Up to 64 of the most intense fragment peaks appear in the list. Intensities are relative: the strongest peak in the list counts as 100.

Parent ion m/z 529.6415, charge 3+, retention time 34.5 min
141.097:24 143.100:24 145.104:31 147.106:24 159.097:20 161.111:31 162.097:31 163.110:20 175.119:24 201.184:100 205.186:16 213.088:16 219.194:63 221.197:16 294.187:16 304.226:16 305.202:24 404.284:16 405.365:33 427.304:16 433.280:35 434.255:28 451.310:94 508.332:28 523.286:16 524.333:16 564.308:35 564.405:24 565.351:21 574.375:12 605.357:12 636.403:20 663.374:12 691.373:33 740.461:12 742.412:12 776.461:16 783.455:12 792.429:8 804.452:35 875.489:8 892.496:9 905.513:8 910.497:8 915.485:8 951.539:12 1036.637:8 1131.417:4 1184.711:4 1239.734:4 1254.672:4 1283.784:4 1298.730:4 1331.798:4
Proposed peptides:
#1 (+304.21)-NGTGGLFQGK(+304.21) 0.75
#2 (+304.21)-QMVETELK(+304.21) with an M+1 precursor 0.10
More than one peptide fits the precursor and some of the fragments.
Neutral mass: 1585.903 Da
Matched peaks (best match): 451.310: y1, 804.452: b6, 691.373: b5, 508.332: y2, 636.403: y3, 776.461: a6, 663.374: a5, 783.455: y4, 951.539: b7

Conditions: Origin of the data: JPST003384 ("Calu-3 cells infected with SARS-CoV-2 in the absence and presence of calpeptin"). In terms of species, the sample is from Homo sapiens. The sample: strain: Calu-3; material: cells. Proteins were subjected to digestion with trypsin. The mass spectrometer was TripleTOF 5600.